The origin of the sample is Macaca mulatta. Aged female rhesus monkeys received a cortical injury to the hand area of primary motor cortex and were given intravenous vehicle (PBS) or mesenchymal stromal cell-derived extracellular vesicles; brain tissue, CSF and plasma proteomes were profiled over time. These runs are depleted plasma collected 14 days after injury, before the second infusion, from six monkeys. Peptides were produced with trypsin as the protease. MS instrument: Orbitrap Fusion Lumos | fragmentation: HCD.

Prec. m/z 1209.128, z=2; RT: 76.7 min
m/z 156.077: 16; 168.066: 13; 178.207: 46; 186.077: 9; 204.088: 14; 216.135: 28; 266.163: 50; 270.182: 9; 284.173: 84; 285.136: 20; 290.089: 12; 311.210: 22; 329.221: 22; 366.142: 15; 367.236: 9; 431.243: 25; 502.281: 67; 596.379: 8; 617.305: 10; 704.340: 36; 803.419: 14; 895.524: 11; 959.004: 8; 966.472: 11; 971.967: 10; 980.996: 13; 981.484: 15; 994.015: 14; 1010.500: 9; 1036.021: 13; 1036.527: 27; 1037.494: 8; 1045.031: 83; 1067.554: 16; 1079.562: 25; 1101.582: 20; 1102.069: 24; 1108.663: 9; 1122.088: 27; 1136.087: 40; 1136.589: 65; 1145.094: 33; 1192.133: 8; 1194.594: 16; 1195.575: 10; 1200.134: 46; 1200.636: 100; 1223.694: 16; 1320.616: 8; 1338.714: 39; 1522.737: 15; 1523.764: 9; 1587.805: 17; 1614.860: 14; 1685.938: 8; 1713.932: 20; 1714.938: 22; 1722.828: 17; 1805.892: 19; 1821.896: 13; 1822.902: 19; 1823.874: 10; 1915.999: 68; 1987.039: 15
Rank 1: SKLPGIVAEGRDDLYVSDAFHK
Confidence in the match: very strong, 99%
Molecular formula: C108H169N29O34
Organism: Macaca mulatta
Observed mass: 2416.241 Da
Fragment matches: 216.135 b_2, 266.163 y_2-H2O, 270.182 internal GIV, 284.173 y_2, 285.136 internal FH, 311.210 b_3-H2O, 329.221 b_3, 367.236 internal PGIV, 431.243 y_3, 502.281 y_4, 596.379 b_6, 617.305 y_5, 704.340 y_6, 803.419 y_7, 895.524 b_9, 959.004 y_17-H2O(2+), 966.472 y_8, 994.015 b_19(2+), 1036.021 y_19-H2O(2+), 1036.527 y_19-NH3(2+), 1045.031 y_19(2+), 1067.554 b_20(2+), 1079.562 y_9, 1101.582 y_20(2+), 1108.663 b_11, 1136.087 b_21(2+), 1136.589 b_21(2+) 13C, 1194.594 y_10, 1200.134 precursor-H2O(2+), 1200.636 precursor-NH3(2+), 1223.694 b_12, 1338.714 b_13, 1522.737 y_13, 1614.860 b_15, 1685.938 a_16, 1713.932 b_16, 1714.938 b_16 13C, 1722.828 y_15, 1821.896 y_16, 1822.902 y_16 13C, 1915.999 b_18, 1987.039 b_19